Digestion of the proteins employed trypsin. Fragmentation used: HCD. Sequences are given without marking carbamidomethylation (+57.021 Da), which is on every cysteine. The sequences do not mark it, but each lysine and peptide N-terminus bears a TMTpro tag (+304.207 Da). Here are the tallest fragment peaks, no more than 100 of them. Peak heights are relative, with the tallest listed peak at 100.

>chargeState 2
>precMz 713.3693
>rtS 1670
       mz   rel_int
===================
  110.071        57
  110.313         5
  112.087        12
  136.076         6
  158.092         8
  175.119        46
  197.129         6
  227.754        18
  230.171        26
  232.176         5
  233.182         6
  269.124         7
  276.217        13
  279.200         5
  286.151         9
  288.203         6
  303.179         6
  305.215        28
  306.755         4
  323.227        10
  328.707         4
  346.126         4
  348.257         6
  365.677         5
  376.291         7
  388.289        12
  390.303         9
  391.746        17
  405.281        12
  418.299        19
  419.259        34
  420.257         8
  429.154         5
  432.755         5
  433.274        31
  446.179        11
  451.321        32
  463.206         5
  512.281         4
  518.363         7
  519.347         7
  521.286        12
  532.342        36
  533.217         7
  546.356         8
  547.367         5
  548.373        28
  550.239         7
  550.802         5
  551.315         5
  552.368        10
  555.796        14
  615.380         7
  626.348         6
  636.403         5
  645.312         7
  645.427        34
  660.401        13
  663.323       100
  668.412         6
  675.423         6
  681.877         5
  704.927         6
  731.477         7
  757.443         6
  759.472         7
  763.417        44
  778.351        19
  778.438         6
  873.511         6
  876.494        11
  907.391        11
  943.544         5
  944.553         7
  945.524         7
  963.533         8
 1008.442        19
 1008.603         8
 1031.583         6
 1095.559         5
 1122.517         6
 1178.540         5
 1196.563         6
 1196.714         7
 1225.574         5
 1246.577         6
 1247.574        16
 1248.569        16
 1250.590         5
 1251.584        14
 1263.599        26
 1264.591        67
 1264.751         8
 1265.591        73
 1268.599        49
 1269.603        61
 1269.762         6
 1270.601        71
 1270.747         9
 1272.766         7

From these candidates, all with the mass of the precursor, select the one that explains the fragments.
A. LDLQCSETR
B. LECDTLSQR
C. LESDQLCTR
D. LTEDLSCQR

Option: D; peptide: LTEDLSCQR.

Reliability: almost certain, 99%
Assigned peaks:
y5	663.323
y1	175.119
b4	763.417
intact tag	305.215
b1	418.299
y8	1008.442
y6	778.351
R-NH3 immonium	112.087
b5	876.494
y7	907.391
y3-NH3	446.179
y2-NH3	286.151
a1	390.303
y1-NH3	158.092
b6	963.533
y4	550.239
y5-H2O	645.312
y4-NH3	533.217
b6-H2O	945.524
b2	519.347
y2	303.179
y3	463.206
int. TED	346.126